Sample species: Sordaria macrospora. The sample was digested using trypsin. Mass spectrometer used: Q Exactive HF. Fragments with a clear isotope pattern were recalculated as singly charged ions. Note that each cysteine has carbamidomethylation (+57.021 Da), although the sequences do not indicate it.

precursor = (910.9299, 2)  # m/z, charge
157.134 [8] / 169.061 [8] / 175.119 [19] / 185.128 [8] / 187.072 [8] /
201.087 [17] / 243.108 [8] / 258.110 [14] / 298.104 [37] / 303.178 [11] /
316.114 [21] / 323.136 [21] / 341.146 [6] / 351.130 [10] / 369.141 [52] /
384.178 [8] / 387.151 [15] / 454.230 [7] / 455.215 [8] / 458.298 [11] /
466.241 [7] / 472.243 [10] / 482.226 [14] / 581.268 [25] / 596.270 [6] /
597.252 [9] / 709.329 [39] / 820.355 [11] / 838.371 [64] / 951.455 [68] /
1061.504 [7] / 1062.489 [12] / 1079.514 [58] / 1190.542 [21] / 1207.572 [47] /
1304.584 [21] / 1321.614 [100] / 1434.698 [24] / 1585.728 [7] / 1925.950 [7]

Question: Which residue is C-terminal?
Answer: It is arginine (R).

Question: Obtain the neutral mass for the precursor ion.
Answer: Subtract 1.00728 from the m/z and multiply the result by 2: 1819.845 Da.

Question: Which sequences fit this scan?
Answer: EGEALNQQLEQS[+27.9949]YQR
Estimated confidence: 90%

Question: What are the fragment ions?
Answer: y1 at 175.12; y2 at 303.18; y3 at 466.24; y4 at 581.27; y5 at 709.33; y6 at 838.37; y7 at 951.46; y8 at 1079.51; y9 at 1207.57; y10 at 1321.61; y11 at 1434.70; b2 at 187.07; b3 at 316.11; b4 at 387.15; y6-H2O at 820.36; y8-H2O at 1061.50; y8-NH3 at 1062.49; y9-NH3 at 1190.54; y10-NH3 at 1304.58; b2-H2O at 169.06; b3-H2O at 298.10; b4-H2O at 369.14; b5-H2O at 482.23; b6-H2O at 596.27; b6-NH3 at 597.25; internal-AL-CO at 157.13; internal-AL at 185.13; internal-EA at 201.09; internal-NQ at 243.11; internal-EQ at 258.11

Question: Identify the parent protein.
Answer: PRO11 (pro11, A0A8S8ZGG8), residues 201 to 215.